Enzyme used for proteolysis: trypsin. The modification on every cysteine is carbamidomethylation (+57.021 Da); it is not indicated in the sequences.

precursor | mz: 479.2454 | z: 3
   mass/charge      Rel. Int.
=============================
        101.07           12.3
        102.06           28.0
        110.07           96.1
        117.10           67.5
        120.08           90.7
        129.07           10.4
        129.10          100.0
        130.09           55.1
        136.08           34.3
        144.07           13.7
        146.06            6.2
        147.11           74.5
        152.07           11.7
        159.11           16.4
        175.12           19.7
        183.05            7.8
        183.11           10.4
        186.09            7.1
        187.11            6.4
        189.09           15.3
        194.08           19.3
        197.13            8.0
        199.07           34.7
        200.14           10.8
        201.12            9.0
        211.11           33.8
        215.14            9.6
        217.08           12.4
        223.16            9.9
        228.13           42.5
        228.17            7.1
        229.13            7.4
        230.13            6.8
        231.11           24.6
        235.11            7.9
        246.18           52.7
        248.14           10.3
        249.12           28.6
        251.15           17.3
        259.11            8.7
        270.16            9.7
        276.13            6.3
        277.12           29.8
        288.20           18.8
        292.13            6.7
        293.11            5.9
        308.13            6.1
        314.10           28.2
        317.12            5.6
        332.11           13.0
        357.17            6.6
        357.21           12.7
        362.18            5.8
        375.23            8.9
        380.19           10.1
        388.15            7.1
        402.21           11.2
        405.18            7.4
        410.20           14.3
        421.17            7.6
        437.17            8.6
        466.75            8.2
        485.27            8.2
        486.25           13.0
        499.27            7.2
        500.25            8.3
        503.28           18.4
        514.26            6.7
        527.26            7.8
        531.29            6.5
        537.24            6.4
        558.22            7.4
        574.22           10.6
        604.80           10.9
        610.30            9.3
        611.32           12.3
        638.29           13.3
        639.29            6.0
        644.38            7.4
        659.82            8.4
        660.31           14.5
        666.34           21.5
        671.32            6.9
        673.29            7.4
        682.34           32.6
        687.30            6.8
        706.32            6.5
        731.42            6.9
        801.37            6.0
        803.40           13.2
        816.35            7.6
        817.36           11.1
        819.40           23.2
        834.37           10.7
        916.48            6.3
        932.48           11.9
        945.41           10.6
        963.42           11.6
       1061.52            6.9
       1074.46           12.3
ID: VQFELH(ox)YQEVK (favoured)
Precursor neutral mass: 1434.714 Da
Annotation:
imm. Q: 101.07
imm. E: 102.06
imm. H: 110.07
imm. F: 120.08
y1-H2O: 129.10
y1-NH3: 130.09
imm. Y: 136.08
y1: 147.11
a2: 200.14
b2-NH3: 211.11
b2: 228.13
y2-H2O: 228.17
y2: 246.18
QEV internal: 357.17
y3-H2O: 357.21
y3: 375.23
QFE internal: 405.18
y6++: 410.20
y7++: 466.75
y4-H2O: 485.27
y4-NH3: 486.25
y4: 503.28
y9++: 604.80
y10-H2O++: 659.82
y10-NH3++: 660.31
y5: 666.34
y6: 819.40
y7: 932.48